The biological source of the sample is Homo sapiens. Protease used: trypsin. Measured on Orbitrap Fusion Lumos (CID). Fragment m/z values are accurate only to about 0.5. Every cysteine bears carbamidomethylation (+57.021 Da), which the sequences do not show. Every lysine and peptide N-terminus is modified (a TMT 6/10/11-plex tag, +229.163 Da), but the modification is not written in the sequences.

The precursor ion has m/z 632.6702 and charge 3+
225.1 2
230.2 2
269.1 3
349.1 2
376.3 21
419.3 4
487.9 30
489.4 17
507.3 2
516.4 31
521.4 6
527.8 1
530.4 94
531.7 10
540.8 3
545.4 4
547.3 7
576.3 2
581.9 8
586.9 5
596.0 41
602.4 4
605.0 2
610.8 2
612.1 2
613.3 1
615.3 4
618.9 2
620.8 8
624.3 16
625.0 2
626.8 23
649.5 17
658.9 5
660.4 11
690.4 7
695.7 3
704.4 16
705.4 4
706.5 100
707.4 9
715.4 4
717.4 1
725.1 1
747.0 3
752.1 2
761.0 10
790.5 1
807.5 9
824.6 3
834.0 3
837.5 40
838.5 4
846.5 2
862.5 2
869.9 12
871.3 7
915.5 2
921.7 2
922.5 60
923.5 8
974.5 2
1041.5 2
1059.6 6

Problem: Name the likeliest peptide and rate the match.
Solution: SMVLFDHMGCLK
Estimated confidence: 99%

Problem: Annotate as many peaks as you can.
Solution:
| m/z | ion |
|---|---|
| 376.3 | y1 |
| 419.3 | y5 2+ |
| 487.9 | y6 2+ |
| 489.4 | y2 |
| 530.4 | b7 2+ |
| 545.4 | y7 2+ |
| 547.3 | b3 |
| 586.9 | b8-H2O 2+ |
| 596.0 | b8 2+ |
| 615.3 | b9-H2O 2+ |
| 618.9 | y8 2+ |
| 624.3 | b9 2+ |
| 626.8 | parent-H2O 3+ |
| 649.5 | y3 |
| 660.4 | b4 |
| 704.4 | b10 2+ |
| 706.5 | y4 |
| 707.4 | y4 13C |
| 761.0 | b11 2+ |
| 807.5 | b5 |
| 837.5 | y5 |
| 838.5 | y5 13C |
| 922.5 | b6 |
| 923.5 | b6 13C |
| 974.5 | y6 |
| 1059.6 | b7 |

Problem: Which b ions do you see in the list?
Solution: b3, b4, b5, b6, b7, b8, b9, b10 and b11.

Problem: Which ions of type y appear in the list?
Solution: y1, y2, y3, y4, y5, y6, y7 and y8.

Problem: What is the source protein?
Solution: DNA topoisomerase 2-beta (TOP2B, Q02880), residues 1020 to 1031.

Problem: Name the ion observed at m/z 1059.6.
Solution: It is b7 at m/z 1059.6: the first 7 residues (SMVLFDH), charge 1+.